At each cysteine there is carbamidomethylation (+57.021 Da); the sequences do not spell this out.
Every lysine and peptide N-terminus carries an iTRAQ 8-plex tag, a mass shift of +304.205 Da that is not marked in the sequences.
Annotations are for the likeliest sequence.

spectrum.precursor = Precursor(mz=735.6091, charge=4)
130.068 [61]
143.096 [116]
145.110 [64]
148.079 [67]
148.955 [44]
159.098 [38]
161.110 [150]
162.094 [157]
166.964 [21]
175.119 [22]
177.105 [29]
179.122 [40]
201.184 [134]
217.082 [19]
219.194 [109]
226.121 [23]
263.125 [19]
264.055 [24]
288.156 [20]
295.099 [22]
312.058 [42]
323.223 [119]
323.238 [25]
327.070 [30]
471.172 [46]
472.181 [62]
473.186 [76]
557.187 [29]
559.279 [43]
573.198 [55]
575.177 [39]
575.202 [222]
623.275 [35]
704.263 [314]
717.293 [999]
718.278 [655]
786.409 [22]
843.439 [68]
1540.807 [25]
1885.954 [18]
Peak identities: {"y1 +R": 175.119, "y5": 623.275, "b8": 1540.807, "b11 +SEE": 1885.954, "y8-CH4SO": 786.409}
Candidates, best first:
1) KGWSESEQSEEFGGGIATM[+15.9949]ER, tentative, 60%
2) something else, tentative, 40%

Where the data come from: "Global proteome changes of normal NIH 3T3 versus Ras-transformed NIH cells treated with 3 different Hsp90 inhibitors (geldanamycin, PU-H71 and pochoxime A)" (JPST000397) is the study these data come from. Origin (species): Mus musculus. Sample details: material: cultured fibroblast cells; time: 24 h treatment; medium: DMEM with 10% fetal bovine serum; mixed in run: normal NIH-3T3 and Ras-transformed NIH-3T3 cells treated with vehicle (DMSO), geldanamycin, PU-H71 or pochoxime A. Digestion enzyme: trypsin. MS instrument: TripleTOF 5600.